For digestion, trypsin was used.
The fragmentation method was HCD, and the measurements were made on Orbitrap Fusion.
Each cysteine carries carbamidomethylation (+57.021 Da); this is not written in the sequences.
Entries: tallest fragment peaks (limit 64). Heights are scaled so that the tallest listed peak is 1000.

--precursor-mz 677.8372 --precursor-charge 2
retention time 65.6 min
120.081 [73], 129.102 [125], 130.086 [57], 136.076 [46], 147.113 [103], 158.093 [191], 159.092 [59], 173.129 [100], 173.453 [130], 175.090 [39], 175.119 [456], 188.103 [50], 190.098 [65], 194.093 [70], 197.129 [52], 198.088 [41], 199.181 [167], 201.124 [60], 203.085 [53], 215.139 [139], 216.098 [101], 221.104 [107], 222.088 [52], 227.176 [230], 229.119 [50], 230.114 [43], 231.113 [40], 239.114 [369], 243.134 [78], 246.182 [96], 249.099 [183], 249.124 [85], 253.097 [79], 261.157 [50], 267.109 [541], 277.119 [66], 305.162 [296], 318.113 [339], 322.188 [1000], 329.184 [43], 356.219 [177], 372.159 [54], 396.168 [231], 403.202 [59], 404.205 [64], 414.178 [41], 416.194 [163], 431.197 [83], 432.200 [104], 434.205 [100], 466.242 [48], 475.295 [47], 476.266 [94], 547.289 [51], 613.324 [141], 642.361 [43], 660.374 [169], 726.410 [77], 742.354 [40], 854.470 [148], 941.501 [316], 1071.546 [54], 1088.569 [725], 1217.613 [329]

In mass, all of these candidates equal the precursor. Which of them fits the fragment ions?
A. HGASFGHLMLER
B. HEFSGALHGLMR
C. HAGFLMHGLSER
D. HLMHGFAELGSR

B.

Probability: 99%
Matched peaks:
322.188,ALH internal
1088.569,y10
267.109,b2
175.119,y1
239.114,a2
1217.613,y11
941.501,y9
396.168,b3-H2O
158.093,y1-NH3
249.099,b2-H2O
854.470,y8
613.324,y5
216.098,SGA internal
476.266,y4
249.124,EF-CO internal
726.410,y6
120.081,F immonium
277.119,EF internal
1071.546,y10-NH3
329.184,SGAL internal
414.178,b3
198.088,SGA-H2O internal
742.354,b7